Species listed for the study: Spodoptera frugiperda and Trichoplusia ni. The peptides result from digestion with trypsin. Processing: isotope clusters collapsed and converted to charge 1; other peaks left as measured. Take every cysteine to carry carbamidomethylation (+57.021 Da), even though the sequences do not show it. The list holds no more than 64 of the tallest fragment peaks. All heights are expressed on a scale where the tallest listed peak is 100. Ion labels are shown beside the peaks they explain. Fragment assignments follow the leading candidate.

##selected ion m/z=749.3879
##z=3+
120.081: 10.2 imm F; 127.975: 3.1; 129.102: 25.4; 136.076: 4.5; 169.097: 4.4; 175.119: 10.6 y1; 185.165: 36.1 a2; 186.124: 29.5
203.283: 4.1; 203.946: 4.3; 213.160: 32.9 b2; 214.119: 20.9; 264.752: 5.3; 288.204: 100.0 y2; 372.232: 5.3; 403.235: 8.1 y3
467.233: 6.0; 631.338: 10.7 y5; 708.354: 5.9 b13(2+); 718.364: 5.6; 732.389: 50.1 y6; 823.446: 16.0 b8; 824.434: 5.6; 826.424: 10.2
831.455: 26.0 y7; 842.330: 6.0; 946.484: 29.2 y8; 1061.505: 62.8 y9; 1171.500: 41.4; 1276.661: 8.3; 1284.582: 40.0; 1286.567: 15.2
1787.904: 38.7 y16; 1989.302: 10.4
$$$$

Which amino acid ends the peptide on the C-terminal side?
R = arginine.

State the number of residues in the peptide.
20 residues long.

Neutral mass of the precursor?
2245.142 Da, calculated as (m/z − 1.00728) × 3.

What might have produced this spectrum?
VLVM[Oxidation]HGGLFSKDDVTLDDIR
Posterior probability: 99%

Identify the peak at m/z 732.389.
The ion y6 gives the peak at m/z 732.389; it corresponds to the last 6 residues (TLDDIR), charge 1+.